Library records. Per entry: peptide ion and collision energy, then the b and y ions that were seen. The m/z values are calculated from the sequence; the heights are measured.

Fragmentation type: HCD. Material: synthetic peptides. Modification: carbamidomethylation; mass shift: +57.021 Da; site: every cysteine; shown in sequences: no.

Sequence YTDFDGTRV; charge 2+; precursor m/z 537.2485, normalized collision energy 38
118.086 | 1% "y1"; 265.118 | 10% "b2"; 274.187 | 3% "y2"; 375.235 | 2% "y3"; 380.145 | 5% "b3"
432.257 | 100% "y4"; 547.283 | 30% "y5"; 694.352 | 52% "y6"; 809.379 | 59% "y7"; 910.427 | 32% "y8"

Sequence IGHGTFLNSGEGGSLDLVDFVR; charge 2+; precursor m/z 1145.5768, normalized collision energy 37
171.113 | 8% "b2"; 175.119 | 68% "y1"; 274.187 | 8% "y2"; 308.172 | 37% "b3"; 365.193 | 11% "b4"
421.256 | 100% "y3"; 466.241 | 10% "b5"; 536.283 | 17% "y4"; 613.309 | 33% "b6"; 635.351 | 13% "y5"
726.393 | 10% "b7"; 748.435 | 84% "y6"; 863.462 | 10% "y7"; 1060.524 | 10% "y20++"; 1177.621 | 31% "y11"
1363.685 | 23% "y13"; 1450.717 | 23% "y14"; 1564.760 | 22% "y15"; 1677.844 | 18% "y16"

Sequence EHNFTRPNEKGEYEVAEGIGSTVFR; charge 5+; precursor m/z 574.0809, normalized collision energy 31
175.119 | 10% "y1"; 261.655 | 4% "y4++"; 267.109 | 18% "b2"; 322.187 | 29% "y2"; 381.152 | 4% "b3"
421.256 | 33% "y3"; 522.303 | 33% "y4"; 528.220 | 2% "b4"; 563.257 | 5% "b9++"; 577.929 | 10% "b14+++"
581.297 | 1% "y16+++"; 609.336 | 27% "y5"; 610.952 | 13% "b15+++"; 624.311 | 2% "y17+++"; 627.305 | 2% "b10++"
634.631 | 11% "b16+++"; 655.815 | 2% "b11++"; 666.357 | 100% "y6"; 677.645 | 3% "b17+++"; 696.652 | 17% "b18+++"
720.337 | 3% "b12++"; 753.354 | 2% "b20+++"; 779.441 | 2% "y7"; 785.369 | 4% "b6"; 801.868 | 3% "b13++"
829.415 | 2% "y22+++"; 836.462 | 3% "y8"; 866.390 | 10% "b14++"; 915.924 | 7% "b15++"; 951.442 | 5% "b16++"
1015.964 | 2% "b17++"; 1044.474 | 11% "b18++"

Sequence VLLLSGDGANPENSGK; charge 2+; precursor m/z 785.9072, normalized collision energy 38
147.113 | 12% "y1"; 204.134 | 5% "y2"; 213.160 | 100% "b2"; 291.166 | 10% "y3"; 326.244 | 22% "b3"
405.209 | 17% "y4"; 534.252 | 4% "y5"; 631.305 | 65% "y6"; 745.348 | 10% "y7"; 816.385 | 3% "y8"
873.406 | 11% "y9"; 1045.454 | 9% "y11"; 1132.487 | 10% "y12"

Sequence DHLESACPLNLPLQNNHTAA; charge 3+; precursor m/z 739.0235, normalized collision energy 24
161.092 | 2% "y2"; 253.093 | 3% "b2"; 366.177 | 4% "b3"; 378.175 | 4% "y7++"; 407.163 | 8% "b7++"
455.690 | 16% "b8++"; 483.244 | 56% "y9++"; 512.232 | 17% "b9++"; 513.242 | 3% "y5"; 539.786 | 12% "y10++"
569.253 | 27% "b10++"; 625.795 | 66% "b11++"; 627.284 | 8% "y6"; 653.289 | 6% "b6"; 674.322 | 4% "b12++"
701.875 | 12% "y13++"; 730.864 | 7% "b13++"; 755.343 | 9% "y7"; 813.320 | 58% "b7"; 868.427 | 4% "y8"
965.480 | 100% "y9"; 1023.456 | 8% "b9"; 1078.564 | 9% "y10"; 1137.499 | 20% "b10"; 1192.607 | 12% "y11"
1250.583 | 16% "b11"

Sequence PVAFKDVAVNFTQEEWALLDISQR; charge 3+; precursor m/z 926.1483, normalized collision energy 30
175.119 | 14% "y1"; 197.128 | 20% "b2"; 268.166 | 19% "b3"; 303.178 | 9% "y2"; 390.210 | 42% "y3"
415.234 | 7% "b4"; 503.294 | 44% "y4"; 521.290 | 5% "b10++"; 543.329 | 8% "b5"; 594.824 | 4% "b11++"
618.321 | 76% "y5"; 645.348 | 7% "b12++"; 658.356 | 12% "b6"; 709.377 | 6% "b13++"; 731.405 | 87% "y6"
757.424 | 24% "b7"; 773.899 | 12% "b14++"; 828.461 | 22% "b8"; 838.420 | 14% "b15++"; 844.489 | 91% "y7"
915.526 | 100% "y8"; 927.530 | 37% "b9"; 931.460 | 6% "b16++"; 966.978 | 10% "b17++"; 1023.520 | 5% "b18++"
1041.573 | 16% "b10"; 1101.605 | 61% "y9"; 1137.576 | 7% "b20++"; 1188.641 | 17% "b11"; 1230.648 | 37% "y10"
1289.689 | 9% "b12"; 1359.690 | 28% "y11"; 1487.749 | 10% "y12"; 1588.797 | 7% "y13"; 1675.833 | 7% "b15"